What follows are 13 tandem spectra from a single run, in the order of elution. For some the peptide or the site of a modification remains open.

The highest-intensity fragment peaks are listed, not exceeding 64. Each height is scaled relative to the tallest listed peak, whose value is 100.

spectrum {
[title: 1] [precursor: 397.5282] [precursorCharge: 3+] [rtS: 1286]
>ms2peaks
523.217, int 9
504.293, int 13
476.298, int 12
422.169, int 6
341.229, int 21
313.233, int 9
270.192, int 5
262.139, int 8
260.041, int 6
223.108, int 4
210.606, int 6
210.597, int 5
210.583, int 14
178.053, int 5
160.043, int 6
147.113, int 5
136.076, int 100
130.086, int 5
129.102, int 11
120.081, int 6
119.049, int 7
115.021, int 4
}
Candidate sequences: {"RIAYYTC(+57.02)DK isolated at M+1": "99%"}
Assigned peaks: y1 at 147.113; y2 at 262.139; y3 at 422.169; y4 at 523.217; b2 at 270.192; b3 at 341.229; b4 at 504.293; y1-H2O at 129.102; y1-NH3 at 130.086; a3 at 313.233; a4 at 476.298; imm Y at 136.076

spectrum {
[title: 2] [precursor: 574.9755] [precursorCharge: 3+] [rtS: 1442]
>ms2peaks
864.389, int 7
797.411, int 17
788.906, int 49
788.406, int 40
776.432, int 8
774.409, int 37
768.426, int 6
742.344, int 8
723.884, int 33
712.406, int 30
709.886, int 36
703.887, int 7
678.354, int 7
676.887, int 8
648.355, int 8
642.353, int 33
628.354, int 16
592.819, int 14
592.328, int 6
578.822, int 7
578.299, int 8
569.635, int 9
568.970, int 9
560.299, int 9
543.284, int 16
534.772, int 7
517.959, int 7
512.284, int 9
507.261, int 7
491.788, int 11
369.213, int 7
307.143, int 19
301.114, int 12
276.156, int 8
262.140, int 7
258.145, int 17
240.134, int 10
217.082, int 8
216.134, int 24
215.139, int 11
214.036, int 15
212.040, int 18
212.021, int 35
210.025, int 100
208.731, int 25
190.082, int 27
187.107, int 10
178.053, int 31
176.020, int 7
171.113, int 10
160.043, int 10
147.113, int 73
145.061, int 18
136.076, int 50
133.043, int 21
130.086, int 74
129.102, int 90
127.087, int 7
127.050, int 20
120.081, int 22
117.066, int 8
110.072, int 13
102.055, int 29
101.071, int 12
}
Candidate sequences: {"GPNRNAGYVRVVYEK isolated at M+1": "90%"}
Assigned peaks: y1 at 147.113; y2 at 276.156; y10++ at 592.328; b10++ at 543.284; b11++ at 592.819; b12++ at 642.353; b13++ at 723.884; b14++ at 788.406; y1-H2O at 129.102; y1-NH3 at 130.086; y2-H2O at 258.145; y6-NH3 at 776.432; b10-NH3++ at 534.772; a2 at 127.087; precursor-NH3+++ at 568.970; imm E at 102.055; imm Y at 136.076; b14++ isotope at 788.906

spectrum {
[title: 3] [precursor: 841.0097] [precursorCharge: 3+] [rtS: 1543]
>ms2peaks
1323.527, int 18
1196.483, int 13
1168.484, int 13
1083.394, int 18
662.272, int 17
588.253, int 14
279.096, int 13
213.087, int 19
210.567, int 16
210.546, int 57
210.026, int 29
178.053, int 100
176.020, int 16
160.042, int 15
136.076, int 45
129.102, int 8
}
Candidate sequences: {"RC(+57.02)DGVYDC(+57.02)GLPDTTDEDDC(+57.02)KK isolated at M+2": "60%", "other": "40%"}
Assigned peaks: y11 at 1323.527; y11++ at 662.272; b5 at 588.253; b9 at 1083.394; b10 at 1196.483; y1-H2O at 129.102; a10 at 1168.484; imm Y at 136.076

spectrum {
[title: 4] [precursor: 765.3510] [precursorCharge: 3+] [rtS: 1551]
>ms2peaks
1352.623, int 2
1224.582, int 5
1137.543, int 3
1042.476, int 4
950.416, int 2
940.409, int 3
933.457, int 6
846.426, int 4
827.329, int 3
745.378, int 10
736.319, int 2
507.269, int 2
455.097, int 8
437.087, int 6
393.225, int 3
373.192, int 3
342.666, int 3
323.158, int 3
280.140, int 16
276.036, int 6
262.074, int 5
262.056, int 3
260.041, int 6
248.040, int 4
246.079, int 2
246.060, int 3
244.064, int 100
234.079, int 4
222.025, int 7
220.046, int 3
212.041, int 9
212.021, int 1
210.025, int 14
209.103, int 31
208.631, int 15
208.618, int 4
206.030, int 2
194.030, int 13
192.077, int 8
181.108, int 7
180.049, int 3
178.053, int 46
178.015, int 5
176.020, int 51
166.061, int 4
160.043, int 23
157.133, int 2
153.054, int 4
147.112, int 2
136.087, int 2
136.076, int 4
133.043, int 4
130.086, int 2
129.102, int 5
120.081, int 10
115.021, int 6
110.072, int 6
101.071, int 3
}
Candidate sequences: {"AHAINC(+57.02)C(+57.02)LQSGFSTPARC(+57.02)NK isolated at M+2": "99%"}
Assigned peaks: y1 at 147.112; y6 at 745.378; y6++ at 373.192; y7 at 846.426; y8 at 933.457; y10 at 1137.543; y11 at 1224.582; y16++ at 950.416; y18++ at 1042.476; b2 at 209.103; b3 at 280.140; b4 at 393.225; b5 at 507.269; b7 at 827.329; b8 at 940.409; y1-H2O at 129.102; y1-NH3 at 130.086; a2 at 181.108; imm Q at 101.071; imm H at 110.072; imm F at 120.081; imm C(cam) at 133.043

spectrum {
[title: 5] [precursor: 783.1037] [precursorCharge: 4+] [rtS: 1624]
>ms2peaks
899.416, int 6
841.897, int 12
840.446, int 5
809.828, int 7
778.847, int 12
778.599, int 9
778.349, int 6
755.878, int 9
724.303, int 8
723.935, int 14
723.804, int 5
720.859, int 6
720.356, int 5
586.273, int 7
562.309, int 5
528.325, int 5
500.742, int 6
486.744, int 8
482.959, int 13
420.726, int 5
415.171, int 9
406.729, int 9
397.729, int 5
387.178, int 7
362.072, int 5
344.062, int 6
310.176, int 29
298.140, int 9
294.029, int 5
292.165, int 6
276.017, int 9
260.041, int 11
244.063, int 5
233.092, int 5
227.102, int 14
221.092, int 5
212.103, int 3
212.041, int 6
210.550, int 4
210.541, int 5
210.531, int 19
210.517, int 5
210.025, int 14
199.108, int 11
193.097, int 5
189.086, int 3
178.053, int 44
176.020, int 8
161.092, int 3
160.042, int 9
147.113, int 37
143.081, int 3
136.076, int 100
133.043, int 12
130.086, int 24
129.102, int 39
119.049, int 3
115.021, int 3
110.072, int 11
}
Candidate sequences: {"YGGHVRGLC(+57.02)GNC(+57.02)DGDASNDLTDRAGTVYK isolated at M+1": "90%"}
Assigned peaks: y1 at 147.113; y2 at 310.176; y7++ at 397.729; y10++ at 562.309; y13++ at 720.356; y14++ at 755.878; y16++ at 841.897; y17++ at 899.416; b2 at 221.092; b4 at 415.171; b8 at 840.446; b8++ at 420.726; b9++ at 500.742; b11++ at 586.273; b13++ at 723.804; b15++ at 809.828; y1-H2O at 129.102; y1-NH3 at 130.086; y2-H2O at 292.165; a2 at 193.097; a4 at 387.178; precursor-H2O++++ at 778.349; precursor-NH3++++ at 778.599; imm H at 110.072; imm C(cam) at 133.043; imm Y at 136.076; y13++ isotope at 720.859; b13++ isotope at 724.303; precursor-NH3++++ isotope at 778.847

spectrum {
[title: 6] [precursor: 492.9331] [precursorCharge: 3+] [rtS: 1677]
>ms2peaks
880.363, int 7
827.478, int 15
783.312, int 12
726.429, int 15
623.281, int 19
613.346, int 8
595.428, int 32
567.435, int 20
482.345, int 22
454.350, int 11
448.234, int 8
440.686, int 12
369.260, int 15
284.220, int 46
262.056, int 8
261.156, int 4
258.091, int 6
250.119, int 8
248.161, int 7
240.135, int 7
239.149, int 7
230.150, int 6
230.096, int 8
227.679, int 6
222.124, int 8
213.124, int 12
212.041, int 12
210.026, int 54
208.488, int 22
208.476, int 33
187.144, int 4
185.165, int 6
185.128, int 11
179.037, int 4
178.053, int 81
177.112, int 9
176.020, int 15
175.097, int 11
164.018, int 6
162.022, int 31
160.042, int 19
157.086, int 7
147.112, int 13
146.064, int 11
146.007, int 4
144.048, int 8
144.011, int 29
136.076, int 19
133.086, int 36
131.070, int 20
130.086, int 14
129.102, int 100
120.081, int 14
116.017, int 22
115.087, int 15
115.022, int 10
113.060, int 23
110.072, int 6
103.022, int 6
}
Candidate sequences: {"LVRLIPC(+57.02)GGC(+57.02)TTK isolated at M+2": "99%"}
Assigned peaks: y1 at 147.112; y2 at 248.161; y6 at 623.281; y7 at 783.312; y8 at 880.363; y8++ at 440.686; b3 at 369.260; b4 at 482.345; b5 at 595.428; y1-H2O at 129.102; y1-NH3 at 130.086; y2-H2O at 230.150; a2 at 185.165; a4 at 454.350; a5 at 567.435

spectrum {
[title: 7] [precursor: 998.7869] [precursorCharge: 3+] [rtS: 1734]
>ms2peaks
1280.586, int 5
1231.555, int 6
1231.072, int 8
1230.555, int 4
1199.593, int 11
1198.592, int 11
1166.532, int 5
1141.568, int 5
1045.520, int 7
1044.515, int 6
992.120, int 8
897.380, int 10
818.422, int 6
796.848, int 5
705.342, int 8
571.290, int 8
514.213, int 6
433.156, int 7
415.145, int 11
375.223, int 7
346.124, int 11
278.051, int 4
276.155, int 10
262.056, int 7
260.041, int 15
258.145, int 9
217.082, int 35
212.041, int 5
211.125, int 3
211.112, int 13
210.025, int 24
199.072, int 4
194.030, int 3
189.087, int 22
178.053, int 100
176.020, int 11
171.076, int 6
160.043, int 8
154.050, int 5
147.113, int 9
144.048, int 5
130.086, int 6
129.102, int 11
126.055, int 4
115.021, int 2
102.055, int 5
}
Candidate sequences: {"SEESVEEIERC(+57.02)KDSDGPPEISNEVEK isolated at M+3": "90%"}
Assigned peaks: y1 at 147.113; y2 at 276.155; y3 at 375.223; y6 at 705.342; y7 at 818.422; y9 at 1044.515; y10 at 1141.568; y10++ at 571.290; y11 at 1198.592; y21++ at 1230.555; b2 at 217.082; b3 at 346.124; b4 at 433.156; b15++ at 897.380; y1-H2O at 129.102; y1-NH3 at 130.086; y2-H2O at 258.145; b2-H2O at 199.072; b4-H2O at 415.145; b5-H2O at 514.213; a2 at 189.087; imm E at 102.055; y9 isotope at 1045.520; y11 isotope at 1199.593

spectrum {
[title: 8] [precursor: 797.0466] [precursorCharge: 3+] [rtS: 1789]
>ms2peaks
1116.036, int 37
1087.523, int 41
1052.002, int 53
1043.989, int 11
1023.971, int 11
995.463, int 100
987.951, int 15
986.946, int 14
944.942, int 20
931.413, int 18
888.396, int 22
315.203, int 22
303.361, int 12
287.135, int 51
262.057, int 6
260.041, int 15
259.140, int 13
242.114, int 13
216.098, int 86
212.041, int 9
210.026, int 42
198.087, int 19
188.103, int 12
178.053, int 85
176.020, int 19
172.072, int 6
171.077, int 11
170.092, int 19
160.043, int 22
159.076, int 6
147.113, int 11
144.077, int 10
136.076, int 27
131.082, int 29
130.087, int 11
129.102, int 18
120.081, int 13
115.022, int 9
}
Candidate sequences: {"(+57.02)-TGAITLNNC(+57.02)RQAC(+57.02)WRYGYK": "40%", "other": "60%"}
Assigned peaks: y1 at 147.113; y13++ at 888.396; y14++ at 944.942; y15++ at 995.463; y16++ at 1052.002; y17++ at 1087.523; y18++ at 1116.036; b1 at 159.076; b2 at 216.098; b3 at 287.135; y1-H2O at 129.102; y1-NH3 at 130.087; y15-NH3++ at 986.946; b2-H2O at 198.087; a1 at 131.082; a2 at 188.103; a3 at 259.140; imm Y at 136.076

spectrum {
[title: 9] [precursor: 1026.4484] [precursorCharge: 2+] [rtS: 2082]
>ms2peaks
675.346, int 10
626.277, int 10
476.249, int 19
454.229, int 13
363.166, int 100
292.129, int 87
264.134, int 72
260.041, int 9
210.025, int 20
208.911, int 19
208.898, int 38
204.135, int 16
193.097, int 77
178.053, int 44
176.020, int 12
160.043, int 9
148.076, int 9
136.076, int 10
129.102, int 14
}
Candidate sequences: {"(+57.02)-YAALQAGVQC(+57.02)FC(+57.02)GDSYGK": "40%", "other": "60%"}
Assigned peaks: y2 at 204.135; y4 at 454.229; y6 at 626.277; b2 at 292.129; b3 at 363.166; b4 at 476.249; b6 at 675.346; y1-H2O at 129.102; a1 at 193.097; a2 at 264.134; imm Y at 136.076

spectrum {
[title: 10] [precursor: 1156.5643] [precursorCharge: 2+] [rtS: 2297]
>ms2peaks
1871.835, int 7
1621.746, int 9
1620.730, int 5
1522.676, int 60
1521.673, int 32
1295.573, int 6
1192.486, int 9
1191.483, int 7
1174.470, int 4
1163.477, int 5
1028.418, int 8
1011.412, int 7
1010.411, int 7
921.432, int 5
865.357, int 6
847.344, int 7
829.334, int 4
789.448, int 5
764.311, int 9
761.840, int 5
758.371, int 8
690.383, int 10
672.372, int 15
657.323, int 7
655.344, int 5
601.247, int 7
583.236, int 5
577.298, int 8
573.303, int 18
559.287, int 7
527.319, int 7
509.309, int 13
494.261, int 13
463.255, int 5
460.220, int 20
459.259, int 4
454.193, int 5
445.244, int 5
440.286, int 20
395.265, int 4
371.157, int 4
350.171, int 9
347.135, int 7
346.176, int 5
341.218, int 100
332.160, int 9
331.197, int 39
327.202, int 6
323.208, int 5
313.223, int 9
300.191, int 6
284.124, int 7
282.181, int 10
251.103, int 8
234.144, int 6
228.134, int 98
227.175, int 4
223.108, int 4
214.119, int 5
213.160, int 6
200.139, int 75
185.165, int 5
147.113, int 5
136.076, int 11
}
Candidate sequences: {"NILVSYVPEGSTEYTYYPSK isolated at M+2": "99%"}
Assigned peaks: y1 at 147.113; y2 at 234.144; y3 at 331.197; y4 at 494.261; y5 at 657.323; y6 at 758.371; y7 at 921.432; y11 at 1295.573; y13 at 1521.673; y14 at 1620.730; b2 at 228.134; b3 at 341.218; b4 at 440.286; b5 at 527.319; b6 at 690.383; b7 at 789.448; b3-H2O at 323.208; b5-H2O at 509.309; b6-H2O at 672.372; a2 at 200.139; a3 at 313.223; internal LV-CO at 185.165; internal LV at 213.160; internal SY-CO at 223.108; internal IL at 227.175; internal SY at 251.103; internal LVS-H2O at 282.181; internal PEG at 284.124; internal LVS at 300.191; internal VSY-H2O at 332.160; internal VSY at 350.171; internal PEGS at 371.157; internal LVSY at 463.255; internal PEGSTE at 601.247; imm Y at 136.076; y13 isotope at 1522.676; y14 isotope at 1621.746

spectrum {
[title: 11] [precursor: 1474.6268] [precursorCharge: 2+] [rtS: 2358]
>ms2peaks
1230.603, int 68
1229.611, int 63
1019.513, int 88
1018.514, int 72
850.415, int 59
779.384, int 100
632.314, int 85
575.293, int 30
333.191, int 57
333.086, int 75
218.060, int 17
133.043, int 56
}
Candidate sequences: {"GLC(+57.02)GDYDGDATNDFGSAPNPAAFGNQWK isolated at M+3": "85%", "other": "15%"}
Assigned peaks: y2 at 333.191; y4 at 575.293; y5 at 632.314; y6 at 779.384; y7 at 850.415; y9 at 1018.514; y11 at 1229.611; internal C(+57.02)G at 218.060; internal C(+57.02)GD at 333.086; imm C(cam) at 133.043; y9 isotope at 1019.513

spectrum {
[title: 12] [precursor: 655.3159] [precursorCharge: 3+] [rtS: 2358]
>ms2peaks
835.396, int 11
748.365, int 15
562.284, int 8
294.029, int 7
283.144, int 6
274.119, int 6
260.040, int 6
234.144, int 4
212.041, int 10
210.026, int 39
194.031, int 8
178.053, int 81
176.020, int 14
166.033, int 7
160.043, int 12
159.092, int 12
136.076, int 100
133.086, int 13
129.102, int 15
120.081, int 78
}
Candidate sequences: {"KYYVTYFYSWNDVSK isolated at M+1": "90%"}
Assigned peaks: y2 at 234.144; y5 at 562.284; y6 at 748.365; y7 at 835.396; y1-H2O at 129.102; internal SW at 274.119; imm F at 120.081; imm Y at 136.076; imm W at 159.092

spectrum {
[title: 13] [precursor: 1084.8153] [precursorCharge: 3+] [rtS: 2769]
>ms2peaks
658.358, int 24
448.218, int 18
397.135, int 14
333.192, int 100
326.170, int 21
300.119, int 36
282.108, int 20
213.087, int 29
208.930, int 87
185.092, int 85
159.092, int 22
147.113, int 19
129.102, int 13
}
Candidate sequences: {"DPSDGDNENINFARVVC(+57.02)SEIC(+57.02)NSPIDWK isolated at M+1": "50%", "other": "50%"}
Assigned peaks: y1 at 147.113; y2 at 333.192; y3 at 448.218; y5 at 658.358; b2 at 213.087; b3 at 300.119; y1-H2O at 129.102; b3-H2O at 282.108; b4-H2O at 397.135; a2 at 185.092; internal PID at 326.170; imm W at 159.092

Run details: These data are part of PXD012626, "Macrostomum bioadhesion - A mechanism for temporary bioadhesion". The sample material stems from Macrostomum lignano. The study identifies the proteins behind temporary adhesion in the flatworm Macrostomum lignano. Adhesive footprints from intact and tail-amputated worms, deglycosylated tail tissue, and lectin PNA pull-downs with blocked-lectin controls were analysed by LC-MS/MS after digestion with different proteases. Experimental condition: strain: DV1; material: adhesive footprints. Proteolysis was carried out with trypsin. Measured on Q Exactive (HCD).